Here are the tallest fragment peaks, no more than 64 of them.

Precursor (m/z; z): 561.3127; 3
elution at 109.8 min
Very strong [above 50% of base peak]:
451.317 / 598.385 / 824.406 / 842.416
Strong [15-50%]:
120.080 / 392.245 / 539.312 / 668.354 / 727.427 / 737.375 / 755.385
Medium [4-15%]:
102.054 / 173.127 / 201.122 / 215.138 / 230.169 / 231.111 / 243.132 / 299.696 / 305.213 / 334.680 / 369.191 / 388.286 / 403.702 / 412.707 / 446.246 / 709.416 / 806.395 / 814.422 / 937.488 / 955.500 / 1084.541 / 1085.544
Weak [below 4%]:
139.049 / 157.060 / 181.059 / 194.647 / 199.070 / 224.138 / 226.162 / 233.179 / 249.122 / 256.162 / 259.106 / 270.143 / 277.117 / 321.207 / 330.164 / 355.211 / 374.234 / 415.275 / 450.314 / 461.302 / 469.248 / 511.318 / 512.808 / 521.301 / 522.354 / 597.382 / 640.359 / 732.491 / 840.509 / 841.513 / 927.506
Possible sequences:
#1 [TMTpro]-SFESSLEFK[TMTpro] | 0.99
Modifications: a TMTpro tag on the N-terminus and a TMTpro tag on K9; Elemental formula: C65[13C]14H122N12[15N]4O23; Monoisotopic mass: 1680.9220 Da; Precursor mass error: -3.4 ppm; Bonds covered: 8 of 8; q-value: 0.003; Order not shown by the fragments: none
Fragment assignments: 451.317 y1, 226.162 y1²⁺, 598.385 y2, 299.696 y2²⁺, 727.427 y3, 840.509 y4, 392.245 b1, 539.312 b2, 668.354 b3, 755.385 b4, 842.416 b5, 955.500 b6, 1084.541 b7, 709.416 y3-H2O, 355.211 y3-H2O²⁺, 521.301 b2-H2O, 737.375 b4-H2O, 824.406 b5-H2O, 937.488 b6-H2O, 511.318 a2, 640.359 a3, 814.422 a5, 927.506 a6, 173.127 internal-SL-CO, 201.122 internal-SL, 215.138 internal-LE-CO, 243.132 internal-LE, 249.122 internal-FE-CO, 259.106 internal-FE-H2O, 277.117 internal-FE, 330.164 internal-SLE, 102.054 immonium E, 120.080 immonium F, 305.213 intact tag, 1085.544 b7+i

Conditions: Enzyme: trypsin. Peptides were fragmented with HCD.